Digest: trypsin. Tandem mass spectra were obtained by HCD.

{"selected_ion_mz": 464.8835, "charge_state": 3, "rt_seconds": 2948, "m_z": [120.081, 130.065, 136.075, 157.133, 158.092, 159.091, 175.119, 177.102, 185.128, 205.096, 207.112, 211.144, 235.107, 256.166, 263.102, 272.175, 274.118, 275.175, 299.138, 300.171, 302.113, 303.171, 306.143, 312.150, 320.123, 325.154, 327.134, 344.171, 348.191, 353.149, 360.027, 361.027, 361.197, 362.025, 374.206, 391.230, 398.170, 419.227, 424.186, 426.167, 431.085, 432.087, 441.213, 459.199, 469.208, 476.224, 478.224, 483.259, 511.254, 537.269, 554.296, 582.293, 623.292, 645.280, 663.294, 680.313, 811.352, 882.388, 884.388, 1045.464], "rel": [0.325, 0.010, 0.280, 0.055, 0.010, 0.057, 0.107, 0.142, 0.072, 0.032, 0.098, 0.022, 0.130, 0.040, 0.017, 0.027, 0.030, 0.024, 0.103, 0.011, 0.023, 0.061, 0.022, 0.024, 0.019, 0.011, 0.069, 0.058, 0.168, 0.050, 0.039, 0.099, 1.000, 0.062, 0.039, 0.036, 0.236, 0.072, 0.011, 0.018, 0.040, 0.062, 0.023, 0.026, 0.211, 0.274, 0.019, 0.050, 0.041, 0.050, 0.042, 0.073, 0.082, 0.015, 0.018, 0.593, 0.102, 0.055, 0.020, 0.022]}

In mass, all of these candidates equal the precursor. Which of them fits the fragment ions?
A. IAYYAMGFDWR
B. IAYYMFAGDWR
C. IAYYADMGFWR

A

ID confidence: confident, 99%
Peaks accounted for: immonium F at 120.08, immonium Y at 136.08, a2 at 157.13, y1-NH3 at 158.09, immonium W at 159.09, y1 at 175.12, int(GF-CO) at 177.10, b2 at 185.13, int(GF) at 205.10, int(AY-CO) at 207.11, int(AY) at 235.11, int(FD) at 263.10, int(DW-CO) at 274.12, int(YY-CO) at 299.14, int(DW) at 302.11, y4(2+) at 312.15, int(GFD) at 320.12, int(YY) at 327.13, y2-NH3 at 344.17, b3 at 348.19, y2 at 361.20, int(AYY) at 398.17, y3-NH3 at 459.20, int(AYYA) at 469.21, y3 at 476.22, a4 at 483.26, b4 at 511.25, a5 at 554.30, b5 at 582.29, y4 at 623.29, y5-NH3 at 663.29, y5 at 680.31, y6 at 811.35, y7 at 882.39